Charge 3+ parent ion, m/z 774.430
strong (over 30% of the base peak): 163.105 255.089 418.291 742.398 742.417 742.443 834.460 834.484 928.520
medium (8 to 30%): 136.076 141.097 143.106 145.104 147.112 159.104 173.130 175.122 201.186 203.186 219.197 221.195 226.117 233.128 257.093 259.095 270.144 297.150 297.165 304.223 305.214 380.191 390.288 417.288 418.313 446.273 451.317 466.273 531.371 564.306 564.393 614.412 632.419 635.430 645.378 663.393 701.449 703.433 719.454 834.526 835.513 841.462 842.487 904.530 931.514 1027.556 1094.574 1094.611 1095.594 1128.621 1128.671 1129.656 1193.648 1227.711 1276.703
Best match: (itraq8)-IITSDPYVTVSVPQATVAR
Confidence in the match: firm, 99%
Next best: none
Mods: an iTRAQ 8-plex tag on the N-terminus
Formula: C97[13C]7H173N26[15N]O32
Theoretical neutral mass: 2320.2945 Da
Explained intensity: 35%
Cleavages seen: 12 of 18
Precursor neutral mass: 2320.268 Da
Order not shown by the fragments: P6-Y7, T9-V10, S11-V12, Q14-A15, T16-A18
Identified fragments: 742.417 y7, 928.520 y9, 418.291 b1, 834.484 b5, 531.371 b2, 645.378 y6, 1227.711 y12, 1094.611 b7, 175.122 y1, 632.419 b3, 136.076 immonium Y, 701.449 b4-18, 719.454 b4, 614.412 b3-18, 305.214 tag ion, 1128.621 y11, 446.273 y4, 1276.703 b9-18

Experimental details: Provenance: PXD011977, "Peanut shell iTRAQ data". Source organism: Arachis hypogaea. Experimental condition: run type: fraction series; material: shell; extract: high-pH reversed-phase peptide fraction; itraq channels: mixed treatment conditions. Proteolysis was carried out with trypsin. The instrument in this experiment was TripleTOF 5600.